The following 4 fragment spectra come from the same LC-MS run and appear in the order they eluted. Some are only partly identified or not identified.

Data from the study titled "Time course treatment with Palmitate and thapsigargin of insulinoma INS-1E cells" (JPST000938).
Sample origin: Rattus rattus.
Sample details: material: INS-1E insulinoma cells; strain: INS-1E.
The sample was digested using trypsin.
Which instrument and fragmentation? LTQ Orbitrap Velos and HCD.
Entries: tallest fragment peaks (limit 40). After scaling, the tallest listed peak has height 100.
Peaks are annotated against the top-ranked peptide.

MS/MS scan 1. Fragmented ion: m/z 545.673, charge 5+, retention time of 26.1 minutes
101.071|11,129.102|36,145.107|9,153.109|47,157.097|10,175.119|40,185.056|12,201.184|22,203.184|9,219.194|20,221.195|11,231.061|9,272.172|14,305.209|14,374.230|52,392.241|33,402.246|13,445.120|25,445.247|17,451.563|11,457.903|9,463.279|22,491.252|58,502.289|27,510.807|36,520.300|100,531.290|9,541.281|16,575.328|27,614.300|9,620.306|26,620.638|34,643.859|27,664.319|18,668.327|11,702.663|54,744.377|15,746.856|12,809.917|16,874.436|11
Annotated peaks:
101.07 → Imm-Q
129.10 → internal GV-28
157.10 → internal GV
175.12 → y1
231.06 → internal DD
305.21 → tag ion
392.24 → b1
402.25 → y3
463.28 → b2
502.29 → b3-18
510.81 → y6(2+)
520.30 → b3
531.29 → y4
575.33 → y7(2+)
643.86 → y8(2+)
664.32 → y13(3+)
702.66 → y14(3+)
744.38 → y9-17(2+)
809.92 → y10(2+)
874.44 → y11(2+)
Proposed peptides:
* [+304.2054]-SAGVDDQENW[+31.9898]HEGK[+304.2054]ENIR | high, 85%
PTMs: an iTRAQ 8-plex tag on the N-terminus, dioxidation on W10 and an iTRAQ 8-plex tag on K14 | Formula: C100[13C]14H178N34[15N]2O41 | Calculated monoisotopic mass: 2723.3361 Da | Intensity explained: 55% | From protein: Cytosol aminopeptidase (Lap3, Q68FS4) | Neutral mass: 2723.329 Da

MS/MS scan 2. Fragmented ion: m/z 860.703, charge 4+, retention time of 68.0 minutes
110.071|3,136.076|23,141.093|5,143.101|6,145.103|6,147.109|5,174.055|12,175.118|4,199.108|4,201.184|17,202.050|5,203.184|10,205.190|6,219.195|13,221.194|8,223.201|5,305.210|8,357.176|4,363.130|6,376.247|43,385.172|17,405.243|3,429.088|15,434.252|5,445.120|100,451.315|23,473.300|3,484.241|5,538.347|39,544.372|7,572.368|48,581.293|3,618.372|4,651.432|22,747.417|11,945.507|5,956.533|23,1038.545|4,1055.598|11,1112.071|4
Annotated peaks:
136.08 → Imm-Y
199.11 → internal PT
305.21 → tag ion
363.13 → internal SGW[+31.9898]
376.25 → b1
385.17 → internal PTGE
451.32 → y1
473.30 → b2
484.24 → internal PTGEV
538.35 → y2
544.37 → a3
572.37 → b3
581.29 → internal PVPTGE
651.43 → y3
956.53 → b7
1055.60 → b8
Proposed peptides:
* [+304.2054]-APVPTGEVYFADSFDRGSLSGW[+31.9898]ILSK[+304.2054] | very low, 30%
Neutral mass: 3438.783 Da

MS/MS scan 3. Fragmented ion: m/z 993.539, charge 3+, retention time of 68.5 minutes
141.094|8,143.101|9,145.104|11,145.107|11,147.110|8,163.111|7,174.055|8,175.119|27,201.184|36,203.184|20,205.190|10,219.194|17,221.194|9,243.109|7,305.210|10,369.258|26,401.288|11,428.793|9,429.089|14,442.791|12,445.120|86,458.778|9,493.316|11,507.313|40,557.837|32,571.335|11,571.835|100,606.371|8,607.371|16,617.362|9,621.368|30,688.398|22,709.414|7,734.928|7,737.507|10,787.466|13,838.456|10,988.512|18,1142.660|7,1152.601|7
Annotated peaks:
175.12 → y1
243.11 → internal NQ
305.21 → tag ion
369.26 → b1(2+)
401.29 → y3
442.79 → b2(2+)
507.31 → b3(2+)
571.84 → b4(2+)
617.36 → y5
621.37 → b5(2+)
688.40 → y6
734.93 → b7(2+)
737.51 → b1
787.47 → y7
988.51 → y8-17
1142.66 → b4
1152.60 → y9
Proposed peptides:
* [+304.2054]-K[+304.2054]FEEVINQETFW[+31.9898]VASEILR | high, 90%
PTMs: an iTRAQ 8-plex tag on the N-terminus, an iTRAQ 8-plex tag on K1 and dioxidation on W12 | Formula: C122[13C]14H212N32[15N]2O40 | Calculated monoisotopic mass: 2977.6010 Da | Intensity explained: 49% | From protein: Rap guanine nucleotide exchange factor 2 (Rapgef2, F1M386) | Neutral mass: 2977.595 Da

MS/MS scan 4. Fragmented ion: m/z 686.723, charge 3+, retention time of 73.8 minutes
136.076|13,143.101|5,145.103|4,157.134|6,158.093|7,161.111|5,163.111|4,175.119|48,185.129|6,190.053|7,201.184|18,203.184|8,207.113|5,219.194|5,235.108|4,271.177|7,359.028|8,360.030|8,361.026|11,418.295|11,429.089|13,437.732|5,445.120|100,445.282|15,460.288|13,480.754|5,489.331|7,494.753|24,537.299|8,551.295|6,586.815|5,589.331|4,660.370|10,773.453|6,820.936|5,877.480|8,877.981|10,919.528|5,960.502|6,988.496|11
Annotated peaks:
136.08 → Imm-Y
158.09 → y1-17
175.12 → y1
271.18 → y2-17
418.30 → b1
460.29 → y4
489.33 → b2
589.33 → y5
660.37 → y6
773.45 → y7
820.94 → y15(2+)
960.50 → a6
988.50 → b6
Proposed peptides:
* [+304.2054]-LAYAENIALLAETALR, carrying a sodium ion in place of a proton (+21.982 Da) at an undetermined site | high, 90%
From protein: Phosphoinositide 3-kinase regulatory subunit 4 (Pik3r4, P0C0R5) | Neutral mass: 2057.147 Da